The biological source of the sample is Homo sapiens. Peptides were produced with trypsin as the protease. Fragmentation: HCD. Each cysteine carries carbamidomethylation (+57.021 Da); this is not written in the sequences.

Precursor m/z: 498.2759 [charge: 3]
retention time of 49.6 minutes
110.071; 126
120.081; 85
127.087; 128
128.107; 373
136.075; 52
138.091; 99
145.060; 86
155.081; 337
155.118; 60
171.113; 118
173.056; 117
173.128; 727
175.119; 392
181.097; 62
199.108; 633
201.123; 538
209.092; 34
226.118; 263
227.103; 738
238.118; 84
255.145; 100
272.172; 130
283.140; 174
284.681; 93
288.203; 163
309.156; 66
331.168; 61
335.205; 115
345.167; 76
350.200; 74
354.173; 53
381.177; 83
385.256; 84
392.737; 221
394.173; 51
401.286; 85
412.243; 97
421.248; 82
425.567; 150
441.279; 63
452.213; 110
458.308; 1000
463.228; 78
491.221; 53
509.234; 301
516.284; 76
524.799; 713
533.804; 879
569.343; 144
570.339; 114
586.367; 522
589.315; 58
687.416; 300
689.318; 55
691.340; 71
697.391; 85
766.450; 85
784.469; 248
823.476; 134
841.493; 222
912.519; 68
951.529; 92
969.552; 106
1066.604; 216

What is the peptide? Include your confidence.
VTPEPGAGPTQGLLR
Match confidence: 0.99

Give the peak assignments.
175.12 = y1, 288.20 = y2, 401.29 = y3, 458.31 = y4, 586.37 = y5, 687.42 = y6, 784.47 = y7, 392.74 = y7^2+, 841.49 = y8, 421.25 = y8^2+, 912.52 = y9, 969.55 = y10, 1066.60 = y11, 533.80 = y11^2+, 201.12 = b2, 441.28 = y4-17, 569.34 = y5-17, 335.21 = y6-18^2+, 766.45 = y7-18, 823.48 = y8-18, 412.24 = y8-18^2+, 951.53 = y10-18, 524.80 = y11-18^2+, 589.32 = y12-18^2+, 691.34 = b8-18, 173.13 = a2, 127.09 = internal PG-28, 155.08 = internal PG, 171.11 = internal GL, 181.10 = internal TP-18, 199.11 = internal TP, 209.09 = internal PE-18, 226.12 = internal PGA, 227.10 = internal PE, 283.14 = internal PGAG, 381.18 = internal PEPG, 452.21 = internal PEPGA, 509.23 = internal PEPGAG

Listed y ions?
y1, y2, y3, y4, y5, y6, y7, y8, y9, y10 and y11.